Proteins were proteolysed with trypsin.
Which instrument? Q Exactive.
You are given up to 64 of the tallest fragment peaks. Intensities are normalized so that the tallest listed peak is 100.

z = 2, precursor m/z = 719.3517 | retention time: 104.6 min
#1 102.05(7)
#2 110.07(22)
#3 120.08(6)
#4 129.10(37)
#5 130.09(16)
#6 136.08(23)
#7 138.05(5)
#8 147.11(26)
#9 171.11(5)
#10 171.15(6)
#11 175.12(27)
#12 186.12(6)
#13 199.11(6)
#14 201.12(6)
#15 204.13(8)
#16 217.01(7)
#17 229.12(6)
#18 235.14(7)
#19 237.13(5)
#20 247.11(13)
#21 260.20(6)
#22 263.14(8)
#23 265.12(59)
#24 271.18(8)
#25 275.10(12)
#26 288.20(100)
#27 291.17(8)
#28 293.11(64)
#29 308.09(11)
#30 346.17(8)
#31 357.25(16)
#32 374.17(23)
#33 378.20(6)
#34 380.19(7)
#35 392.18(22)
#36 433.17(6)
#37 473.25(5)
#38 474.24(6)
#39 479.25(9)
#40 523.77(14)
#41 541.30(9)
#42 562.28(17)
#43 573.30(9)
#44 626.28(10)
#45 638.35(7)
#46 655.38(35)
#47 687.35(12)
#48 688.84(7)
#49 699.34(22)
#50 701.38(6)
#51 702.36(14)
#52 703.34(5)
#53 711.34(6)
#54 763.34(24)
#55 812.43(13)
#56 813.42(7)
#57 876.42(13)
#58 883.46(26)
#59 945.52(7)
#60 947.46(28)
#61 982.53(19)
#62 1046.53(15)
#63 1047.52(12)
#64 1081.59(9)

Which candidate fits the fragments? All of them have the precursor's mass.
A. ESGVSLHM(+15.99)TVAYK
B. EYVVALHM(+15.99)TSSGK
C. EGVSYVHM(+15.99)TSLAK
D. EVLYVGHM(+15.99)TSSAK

The answer is B, EYVVALHM(+15.99)TSSGK. Matched b and y ions stand at 1 for A, 17 for B, 1 for C and 2 for D.

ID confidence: high, 90%
Marked peaks: a1 = 102.05 | imm. H = 110.07 | y1-H2O = 129.10 | y1-NH3 = 130.09 | imm. Y = 136.08 | y1 = 147.11 | int(VA) = 171.11 | y2-H2O = 186.12 | y2 = 204.13 | int(YV-CO) = 235.14 | int(YV) = 263.14 | a2 = 265.12 | b2-H2O = 275.10 | y3 = 291.17 | b2 = 293.11 | b3-H2O = 374.17 | y4 = 378.20 | b3 = 392.18 | y9^2 = 474.24 | y5 = 479.25 | y10^2 = 523.77 | y11-CH4SO^2 = 541.30 | b5 = 562.28 | y11^2 = 573.30 | y6 = 626.28 | y7-CH4SO = 699.34 | y7 = 763.34 | b7 = 812.43 | y8 = 876.42 | y9-CH4SO = 883.46 | y9 = 947.46 | y10-CH4SO = 982.53 | y10 = 1046.53